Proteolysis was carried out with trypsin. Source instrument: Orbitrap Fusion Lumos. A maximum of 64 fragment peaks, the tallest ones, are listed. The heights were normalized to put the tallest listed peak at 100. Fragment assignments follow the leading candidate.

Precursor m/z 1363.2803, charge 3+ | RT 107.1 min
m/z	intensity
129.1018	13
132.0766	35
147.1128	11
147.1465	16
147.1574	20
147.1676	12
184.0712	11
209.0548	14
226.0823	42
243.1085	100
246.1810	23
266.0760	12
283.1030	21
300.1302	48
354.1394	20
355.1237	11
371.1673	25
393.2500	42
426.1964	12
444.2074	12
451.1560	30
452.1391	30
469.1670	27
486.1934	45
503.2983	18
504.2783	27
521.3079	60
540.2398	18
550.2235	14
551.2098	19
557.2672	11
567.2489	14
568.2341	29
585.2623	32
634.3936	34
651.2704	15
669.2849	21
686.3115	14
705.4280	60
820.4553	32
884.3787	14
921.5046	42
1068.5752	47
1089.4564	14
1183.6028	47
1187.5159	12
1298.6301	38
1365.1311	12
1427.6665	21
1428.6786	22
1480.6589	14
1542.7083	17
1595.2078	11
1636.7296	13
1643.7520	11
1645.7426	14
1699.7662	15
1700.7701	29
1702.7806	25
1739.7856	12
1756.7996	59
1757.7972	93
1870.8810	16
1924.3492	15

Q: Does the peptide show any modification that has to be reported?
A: No, nothing to report.

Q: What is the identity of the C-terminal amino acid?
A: Lysine [K].

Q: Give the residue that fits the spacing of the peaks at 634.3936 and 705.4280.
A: A difference of 71.0344 is observed; it matches alanine (A), residue mass 71.0371.

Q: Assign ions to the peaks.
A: b2 (243.1085), y16 isotope (1757.7972), y4 (521.3079), y6 (705.4280), y16 (1756.7996), b3 (300.1302), y9 (1068.5752), y10 (1183.6028), b5 (486.1934), b2-NH3 (226.0823), y3 (393.2500), y8 (921.5046), y11 (1298.6301), y5 (634.3936), y7 (820.4553), b6 (585.2623), b6-NH3 (568.2341), y15 isotope (1700.7701), y4-NH3 (504.2783), b5-NH3 (469.1670), b4 (371.1673), y2 (246.1810), y12 isotope (1428.6786), y12 (1427.6665), b3-NH3 (283.1030), b7-NH3 (669.2849), b4-NH3 (354.1394), y4-H2O (503.2983), y15 (1699.7662), b9-NH3 (884.3787), b6-H2O (567.2489), b7 (686.3115), y1-H2O (129.1018), y25++ (1365.1311), y16-NH3 (1739.7856), y1 (147.1128), a6 (557.2672)

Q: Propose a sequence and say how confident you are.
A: NQGADVTNTTQDNGGDKELEMIGGTNEDDFTDAIQFVK - 99%

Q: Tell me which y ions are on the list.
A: y1, y2, y3, y4, y5, y6, y7, y8, y9, y10, y11, y12, y15, y16 and y25.

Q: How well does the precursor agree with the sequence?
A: theoretical_mz=1363.2818; error=-1.1 ppm.